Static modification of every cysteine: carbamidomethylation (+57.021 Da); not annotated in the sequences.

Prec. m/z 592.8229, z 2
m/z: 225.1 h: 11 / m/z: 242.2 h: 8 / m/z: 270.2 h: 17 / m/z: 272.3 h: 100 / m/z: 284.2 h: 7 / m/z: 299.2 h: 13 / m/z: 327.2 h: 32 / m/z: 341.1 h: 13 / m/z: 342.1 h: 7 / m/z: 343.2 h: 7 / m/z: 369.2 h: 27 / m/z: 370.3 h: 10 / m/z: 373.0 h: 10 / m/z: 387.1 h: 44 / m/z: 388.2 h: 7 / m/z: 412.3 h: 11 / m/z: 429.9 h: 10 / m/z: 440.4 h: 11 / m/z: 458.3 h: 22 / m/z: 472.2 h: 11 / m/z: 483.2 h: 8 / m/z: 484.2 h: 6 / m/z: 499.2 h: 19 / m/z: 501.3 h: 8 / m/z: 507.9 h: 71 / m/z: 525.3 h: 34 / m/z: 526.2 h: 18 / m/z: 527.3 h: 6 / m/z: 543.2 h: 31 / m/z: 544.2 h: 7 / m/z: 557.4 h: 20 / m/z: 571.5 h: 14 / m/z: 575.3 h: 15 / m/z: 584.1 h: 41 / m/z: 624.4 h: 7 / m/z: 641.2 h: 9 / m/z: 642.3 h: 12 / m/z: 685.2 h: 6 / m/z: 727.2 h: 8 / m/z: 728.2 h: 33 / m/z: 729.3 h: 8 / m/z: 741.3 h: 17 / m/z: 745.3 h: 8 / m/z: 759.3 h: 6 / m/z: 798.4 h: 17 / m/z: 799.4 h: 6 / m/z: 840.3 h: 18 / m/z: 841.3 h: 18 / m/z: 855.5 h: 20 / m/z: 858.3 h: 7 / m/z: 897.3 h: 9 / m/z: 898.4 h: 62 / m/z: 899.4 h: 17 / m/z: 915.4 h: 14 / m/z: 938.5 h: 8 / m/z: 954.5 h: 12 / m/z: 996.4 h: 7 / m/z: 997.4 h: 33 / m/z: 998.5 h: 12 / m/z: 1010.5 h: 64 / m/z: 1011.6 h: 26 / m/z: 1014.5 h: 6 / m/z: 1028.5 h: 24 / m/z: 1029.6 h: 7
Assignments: y3 387.1, y4 543.2, y6 745.3, y7 858.3, y7^2 429.9, y8 915.4, y8^2 458.3, y9 1014.5, y9^2 507.9, y10^2 557.4, b3 270.2, b4 327.2, b5 440.4, b6 527.3, b7 642.3, b8 798.4, b10 1010.5, y3-H2O 369.2, y4-H2O 525.3, y8-NH3 898.4, y9-H2O 996.4, b7-H2O 624.4, a3 242.2, a4 299.2, a5 412.3, precursor-H2O^2 584.1, y3 isotope 388.2, y4 isotope 544.2, b8 isotope 799.4, y8-NH3 isotope 899.4, b10 isotope 1011.6
Interpretation: AVVGLSDRPDR [99%]
PTMs: none
Error: +0.3 ppm
Explained intensity: 56%
Cleavages seen: 9 of 10
Protein match: Uncharacterized protein YneT (yneT, Q45065)
Location: 20-30

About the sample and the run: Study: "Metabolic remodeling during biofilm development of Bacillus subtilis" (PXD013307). Biological source: Bacillus subtilis subsp. subtilis NCIB 3610 = ATCC 6051 = DSM 10. Sample details: strain: NCIB 3610; material: pellicle biofilm cells; time: 32 h. The digesting enzyme was trypsin. Spectra were acquired by HCD fragmentation. Fragment masses are of low resolution, good to about 0.5 m/z.